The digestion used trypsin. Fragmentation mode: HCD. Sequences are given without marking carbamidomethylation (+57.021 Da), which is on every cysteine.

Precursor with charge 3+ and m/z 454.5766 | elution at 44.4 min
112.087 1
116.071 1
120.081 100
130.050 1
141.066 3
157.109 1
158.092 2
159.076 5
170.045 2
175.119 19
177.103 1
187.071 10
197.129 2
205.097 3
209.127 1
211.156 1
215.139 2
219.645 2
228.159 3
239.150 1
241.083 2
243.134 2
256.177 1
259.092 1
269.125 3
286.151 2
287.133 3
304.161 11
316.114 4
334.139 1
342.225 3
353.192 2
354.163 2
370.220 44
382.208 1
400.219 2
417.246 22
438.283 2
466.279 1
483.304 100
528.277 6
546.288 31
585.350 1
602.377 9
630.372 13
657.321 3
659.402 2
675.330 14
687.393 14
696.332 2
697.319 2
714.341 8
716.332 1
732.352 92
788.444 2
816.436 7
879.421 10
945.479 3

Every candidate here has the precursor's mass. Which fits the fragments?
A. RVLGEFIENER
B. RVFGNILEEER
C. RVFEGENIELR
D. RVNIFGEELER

Selected: D, RVNIFGEELER.

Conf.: 0.99
Peak identities: 175.119 (y1 +R) | 304.161 (y2 +E) | 417.246 (y3 +L) | 209.127 (y3++) | 546.288 (y4 +E) | 675.330 (y5 +E) | 732.352 (y6 +G) | 879.421 (y7 +F) | 256.177 (b2 +RV) | 370.220 (b3 +N) | 483.304 (b4 +I) | 630.372 (b5 +F) | 687.393 (b6 +G) | 816.436 (b7 +E) | 945.479 (b8 +E) | 157.109 (y1-H2O) | 158.092 (y1-NH3) | 286.151 (y2-H2O) | 287.133 (y2-NH3) | 400.219 (y3-NH3) | 528.277 (y4-H2O) | 657.321 (y5-H2O) | 714.341 (y6-H2O) | 239.150 (b2-NH3) | 120.081 (b2-NH3++) | 353.192 (b3-NH3) | 177.103 (b3-NH3++) | 466.279 (b4-NH3) | 342.225 (a3) | 602.377 (a5) | 659.402 (a6) | 788.444 (a7) | 159.076 (int. GE-CO) | 187.071 (int. GE) | 205.097 (int. FG) | 215.139 (int. EL-CO) | 241.083 (int. EE-H2O) | 243.134 (int. EL) | 259.092 (int. EE) | 316.114 (int. GEE) | 334.139 (int. FGE) | 112.087 (Imm-R-NH3)